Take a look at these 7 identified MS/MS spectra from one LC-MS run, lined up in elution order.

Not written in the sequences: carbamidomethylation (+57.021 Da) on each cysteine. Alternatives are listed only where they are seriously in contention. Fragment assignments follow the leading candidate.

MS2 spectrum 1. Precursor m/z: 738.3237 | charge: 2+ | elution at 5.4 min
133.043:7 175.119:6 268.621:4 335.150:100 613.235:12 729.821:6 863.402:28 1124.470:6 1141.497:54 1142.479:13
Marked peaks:
- 175.12: y1
- 335.15: y2
- 613.24: y4
- 863.40: b9
- 1141.50: b11
- 1124.47: b11-17
- 729.82: parent-17^2+
- 133.04: imm(C(cam))
Top candidate: RGGAPTHADYDCR [90%]

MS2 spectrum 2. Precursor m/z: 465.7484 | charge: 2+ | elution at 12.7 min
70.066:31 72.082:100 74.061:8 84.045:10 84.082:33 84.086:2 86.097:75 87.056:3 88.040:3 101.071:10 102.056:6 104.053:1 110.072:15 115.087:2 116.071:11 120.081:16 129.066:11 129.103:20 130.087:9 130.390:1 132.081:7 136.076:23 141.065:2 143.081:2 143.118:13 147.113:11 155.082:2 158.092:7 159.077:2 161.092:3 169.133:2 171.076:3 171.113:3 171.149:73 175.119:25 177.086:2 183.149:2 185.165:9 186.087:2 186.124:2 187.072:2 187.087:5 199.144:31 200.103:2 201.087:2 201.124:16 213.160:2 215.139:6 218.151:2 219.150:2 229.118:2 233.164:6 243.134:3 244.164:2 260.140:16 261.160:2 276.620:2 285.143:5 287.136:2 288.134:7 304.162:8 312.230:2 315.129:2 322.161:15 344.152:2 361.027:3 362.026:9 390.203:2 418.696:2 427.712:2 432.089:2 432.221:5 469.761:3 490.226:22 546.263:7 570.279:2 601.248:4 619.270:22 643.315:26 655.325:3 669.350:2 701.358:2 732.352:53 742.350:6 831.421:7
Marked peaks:
- 175.12: y1
- 304.16: y2
- 490.23: y4
- 619.27: y5
- 732.35: y6
- 831.42: y7
- 199.14: b2
- 312.23: b3
- 158.09: y1-17
- 287.14: y2-17
- 171.15: a2
- 159.08: internal-EG-28
- 185.17: internal-VL-28
- 187.07: internal-EG
- 213.16: internal-VL
- 215.14: internal-LE-28
- 243.13: internal-LE
- 72.08: imm(V)
- 84.05: imm(E-18)
- 86.10: imm(L/I)
- 102.06: imm(E)
Top candidate: VVLEGEER [99%]

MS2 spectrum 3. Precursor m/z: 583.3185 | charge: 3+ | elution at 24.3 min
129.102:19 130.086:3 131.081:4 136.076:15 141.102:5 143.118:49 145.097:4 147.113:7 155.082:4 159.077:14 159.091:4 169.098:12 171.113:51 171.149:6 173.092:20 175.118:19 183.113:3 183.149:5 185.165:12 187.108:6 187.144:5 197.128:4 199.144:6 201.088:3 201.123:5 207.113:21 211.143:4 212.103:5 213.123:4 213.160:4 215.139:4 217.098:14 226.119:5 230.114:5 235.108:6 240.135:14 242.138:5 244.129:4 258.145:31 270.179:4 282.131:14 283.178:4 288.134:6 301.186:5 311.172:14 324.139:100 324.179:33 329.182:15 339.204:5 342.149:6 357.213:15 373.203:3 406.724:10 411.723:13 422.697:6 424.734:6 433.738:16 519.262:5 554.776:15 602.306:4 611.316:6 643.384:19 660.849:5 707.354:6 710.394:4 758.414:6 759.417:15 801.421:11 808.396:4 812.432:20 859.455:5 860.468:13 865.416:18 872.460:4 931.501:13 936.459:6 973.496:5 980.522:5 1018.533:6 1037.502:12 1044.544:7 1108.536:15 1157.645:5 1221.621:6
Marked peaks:
- 175.12: y1
- 707.35: y6
- 808.40: y7
- 865.42: y8
- 936.46: y9
- 1037.50: y10
- 519.26: y10^2+
- 1108.54: y11
- 554.78: y11^2+
- 1221.62: y12
- 611.32: y12^2+
- 660.85: y13^2+
- 710.39: y14^2+
- 171.11: b2
- 258.15: b3
- 329.18: b4
- 801.42: y8-64
- 872.46: y9-64
- 1044.54: y11-64
- 602.31: y12-18^2+
- 240.14: b3-18
- 311.17: b4-18
- 143.12: a2
- 301.19: a4
- 212.10: internal-ASA-18
- 226.12: internal-ATA-18
- 230.11: internal-ASA
- 244.13: internal-ATA
- 270.18: internal-AVV
- 357.21: internal-SAVV
Top candidate: VASAVVIATAGTGAEM(+15.99)KR [99%]

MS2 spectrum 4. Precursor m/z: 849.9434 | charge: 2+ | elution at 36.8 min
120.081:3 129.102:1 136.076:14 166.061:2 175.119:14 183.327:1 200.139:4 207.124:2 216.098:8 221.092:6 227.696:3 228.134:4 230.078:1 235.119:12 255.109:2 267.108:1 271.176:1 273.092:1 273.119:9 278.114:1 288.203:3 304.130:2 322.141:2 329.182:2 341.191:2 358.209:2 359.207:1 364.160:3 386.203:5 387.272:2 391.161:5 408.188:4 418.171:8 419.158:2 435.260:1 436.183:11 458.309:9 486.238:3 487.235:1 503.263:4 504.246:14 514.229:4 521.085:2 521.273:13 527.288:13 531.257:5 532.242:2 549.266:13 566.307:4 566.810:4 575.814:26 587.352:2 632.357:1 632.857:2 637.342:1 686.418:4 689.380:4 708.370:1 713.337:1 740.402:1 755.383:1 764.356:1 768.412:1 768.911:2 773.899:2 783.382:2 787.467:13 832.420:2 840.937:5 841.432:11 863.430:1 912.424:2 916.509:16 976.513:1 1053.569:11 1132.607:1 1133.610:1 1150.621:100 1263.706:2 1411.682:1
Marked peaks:
- 175.12: y1
- 288.20: y2
- 387.27: y3
- 458.31: y4
- 587.35: y5
- 686.42: y6
- 787.47: y7
- 916.51: y8
- 1053.57: y9
- 527.29: y9^2+
- 1150.62: y10
- 575.81: y10^2+
- 1263.71: y11
- 632.36: y11^2+
- 689.38: y12^2+
- 768.41: y14^2+
- 221.09: b2
- 322.14: b3
- 436.18: b4
- 549.27: b5
- 783.38: b7
- 912.42: b8
- 1411.68: b13
- 271.18: y2-17
- 1132.61: y10-18
- 566.81: y10-18^2+
- 304.13: b3-18
- 418.17: b4-18
- 419.16: b4-17
- 531.26: b5-18
- 532.24: b5-17
- 408.19: a4
- 521.27: a5
- 755.38: a7
- 840.94: parent-18^2+
- 841.43: parent-17^2+
- 200.14: internal-NL-28
- 207.12: internal-PH-28
- 216.10: internal-TN
- 228.13: internal-NL
- 235.12: internal-PH
- 255.11: internal-GTN-18
- 267.11: internal-HE
- 273.12: internal-GTN
- 329.18: internal-TNL
- 364.16: internal-PHE
- 386.20: internal-GTNL
- 136.08: imm(Y)
- 632.86: y11^2+ 13C
- 768.91: y14^2+ 13C
- 1133.61: y10-18 13C
Top candidate: YGTNLPHETVEAVLR [99%]

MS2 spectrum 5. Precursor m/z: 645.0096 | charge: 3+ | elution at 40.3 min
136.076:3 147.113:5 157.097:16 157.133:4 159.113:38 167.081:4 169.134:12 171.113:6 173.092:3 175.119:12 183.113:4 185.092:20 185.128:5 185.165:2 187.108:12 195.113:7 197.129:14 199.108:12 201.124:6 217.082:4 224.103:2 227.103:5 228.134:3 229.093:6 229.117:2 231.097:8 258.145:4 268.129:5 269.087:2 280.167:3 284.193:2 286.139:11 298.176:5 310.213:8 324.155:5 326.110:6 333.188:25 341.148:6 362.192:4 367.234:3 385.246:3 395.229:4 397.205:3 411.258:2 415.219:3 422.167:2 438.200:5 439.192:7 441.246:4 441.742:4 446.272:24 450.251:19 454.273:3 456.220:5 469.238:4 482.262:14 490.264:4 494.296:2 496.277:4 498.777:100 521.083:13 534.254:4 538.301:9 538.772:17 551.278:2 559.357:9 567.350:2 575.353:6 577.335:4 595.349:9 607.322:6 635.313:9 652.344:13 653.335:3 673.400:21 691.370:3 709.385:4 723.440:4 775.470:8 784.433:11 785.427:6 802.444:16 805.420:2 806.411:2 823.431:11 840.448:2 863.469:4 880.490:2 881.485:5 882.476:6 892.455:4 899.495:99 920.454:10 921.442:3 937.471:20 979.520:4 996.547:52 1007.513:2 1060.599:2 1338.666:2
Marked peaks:
- 175.12: y1
- 333.19: y3
- 446.27: y4
- 559.36: y5
- 673.40: y6
- 802.44: y7
- 899.50: y8
- 450.25: y8^2+
- 996.55: y9
- 498.78: y9^2+
- 1338.67: y13
- 185.09: b2
- 286.14: b3
- 482.26: b5
- 595.35: b6
- 709.39: b8
- 823.43: b9
- 937.47: b10
- 784.43: y7-18
- 881.49: y8-18
- 882.48: y8-17
- 441.25: y8-18^2+
- 441.74: y8-17^2+
- 979.52: y9-17
- 490.26: y9-17^2+
- 167.08: b2-18
- 268.13: b3-18
- 577.34: b6-18
- 805.42: b9-18
- 806.41: b9-17
- 920.45: b10-17
- 157.10: a2
- 258.15: a3
- 567.35: a6
- 169.13: internal-PV-28
- 171.11: internal-LG
- 195.11: internal-PP
- 197.13: internal-PV
- 199.11: internal-PT
- 227.10: internal-PE
- 228.13: internal-NL
- 229.09: internal-NN
- 280.17: internal-TPV-18
- 298.18: internal-TPV
- 310.21: internal-PVL
- 324.16: internal-PPE
- 341.15: internal-PEN
- 367.23: internal-PVLG
- 385.25: internal-LIGT
- 395.23: internal-PTPV
- 411.26: internal-TPVL
- 438.20: internal-NPPE
- 538.30: internal-PVLGGN
Top candidate: SPTPVLGGNNPPENLIGTR [98%]

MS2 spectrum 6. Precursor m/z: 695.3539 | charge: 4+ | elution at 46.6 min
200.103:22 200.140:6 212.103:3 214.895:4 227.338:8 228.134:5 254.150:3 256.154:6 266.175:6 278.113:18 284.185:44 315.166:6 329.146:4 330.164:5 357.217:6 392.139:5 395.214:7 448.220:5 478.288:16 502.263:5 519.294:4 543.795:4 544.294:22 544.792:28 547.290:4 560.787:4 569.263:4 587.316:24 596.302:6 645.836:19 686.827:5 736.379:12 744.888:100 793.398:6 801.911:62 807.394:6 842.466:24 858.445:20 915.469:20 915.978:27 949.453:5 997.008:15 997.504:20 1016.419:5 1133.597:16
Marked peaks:
- 478.29: y3
- 560.79: y8^2+
- 596.30: y9^2+
- 645.84: y10^2+
- 744.89: y12^2+
- 801.91: y13^2+
- 858.45: y14^2+
- 915.47: y15^2+
- 997.01: y16^2+
- 200.10: b2
- 329.15: b3
- 949.45: b9
- 736.38: y12-17^2+
- 793.40: y13-17^2+
- 569.26: b6-17
- 200.14: internal-NI-28
- 212.10: internal-NP
- 228.13: internal-NI
- 278.11: internal-YN
- 915.98: y15^2+ 13C
- 997.50: y16^2+ 13C
Top candidate: AQESGLSIYNINPTVAYQVHDRFR [90%]

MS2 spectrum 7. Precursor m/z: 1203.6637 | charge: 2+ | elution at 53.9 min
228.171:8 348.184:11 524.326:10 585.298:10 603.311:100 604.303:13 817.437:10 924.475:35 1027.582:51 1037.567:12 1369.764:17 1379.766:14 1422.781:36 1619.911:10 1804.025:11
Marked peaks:
- 348.18: y4
- 603.31: y7
- 817.44: y9
- 1027.58: y11
- 1369.76: y15
- 1619.91: y17
- 924.48: b9
- 1037.57: b10
- 1379.77: b14
- 1804.03: b18
- 585.30: y7-18
Top candidate: LLSTDSGIHLAVTAPLTLPTGGGSK [90%]

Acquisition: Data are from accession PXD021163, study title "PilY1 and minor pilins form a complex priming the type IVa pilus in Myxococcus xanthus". Organism: Myxococcus xanthus DK 1622. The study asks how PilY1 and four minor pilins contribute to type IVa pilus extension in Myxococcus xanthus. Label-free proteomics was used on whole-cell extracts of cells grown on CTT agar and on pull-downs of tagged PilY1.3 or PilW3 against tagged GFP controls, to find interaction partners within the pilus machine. The sample: strain: DK1622 derivative. Digestion: trypsin. Measured on Q Exactive.